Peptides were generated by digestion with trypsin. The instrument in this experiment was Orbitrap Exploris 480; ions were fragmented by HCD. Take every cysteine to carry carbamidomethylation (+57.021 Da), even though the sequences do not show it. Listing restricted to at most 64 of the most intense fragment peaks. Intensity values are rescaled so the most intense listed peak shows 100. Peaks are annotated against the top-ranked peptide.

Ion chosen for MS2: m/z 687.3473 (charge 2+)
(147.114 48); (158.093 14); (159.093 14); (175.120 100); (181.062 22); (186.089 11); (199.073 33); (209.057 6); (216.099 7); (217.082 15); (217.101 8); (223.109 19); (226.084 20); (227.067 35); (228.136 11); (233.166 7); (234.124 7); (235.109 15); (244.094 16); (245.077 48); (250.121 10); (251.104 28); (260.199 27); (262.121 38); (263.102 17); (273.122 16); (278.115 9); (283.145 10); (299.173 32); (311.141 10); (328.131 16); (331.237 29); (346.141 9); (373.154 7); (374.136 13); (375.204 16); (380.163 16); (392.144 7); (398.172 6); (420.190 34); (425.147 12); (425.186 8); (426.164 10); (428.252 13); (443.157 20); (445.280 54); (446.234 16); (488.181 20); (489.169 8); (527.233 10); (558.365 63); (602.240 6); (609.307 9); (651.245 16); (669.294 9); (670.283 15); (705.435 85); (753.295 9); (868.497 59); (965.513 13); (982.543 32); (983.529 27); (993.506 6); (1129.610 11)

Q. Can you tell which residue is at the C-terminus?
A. Lysine (K).

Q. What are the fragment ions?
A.
147.114  y1
260.199  y2
331.237  y3
445.280  y4
558.365  y5
705.435  y6
868.497  y7
982.543  y8
1129.610  y9
245.077  b2
392.144  b3
428.252  y4-NH3
965.513  y8-NH3
227.067  b2-H2O
374.136  b3-H2O
488.181  b4-H2O
489.169  b4-NH3
651.245  b5-H2O
217.082  a2
158.093  internal NA-CO
186.089  internal NA
228.136  internal LN
234.124  internal FN-CO
235.109  internal N[Deamidated]F-CO
250.121  internal NY-CO
262.121  internal FN
263.102  internal N[Deamidated]F
278.115  internal NY
283.145  internal YF-CO
299.173  internal LNA
311.141  internal YF
375.204  internal FLN
425.186  internal FNY

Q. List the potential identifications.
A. EN[Deamidated]FNYFLNALK
Conf.: 90%
Alternative assignments: ENFN[Deamidated]YFLNALK 5%
The doubt is over which residue is modified.

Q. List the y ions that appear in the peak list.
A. y1, y2, y3, y4, y5, y6, y7, y8 and y9.

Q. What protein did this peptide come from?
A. Apolipophorins (A0A8R2AHC4), residues 2383 to 2393 (other genes whose proteins hold it: 2).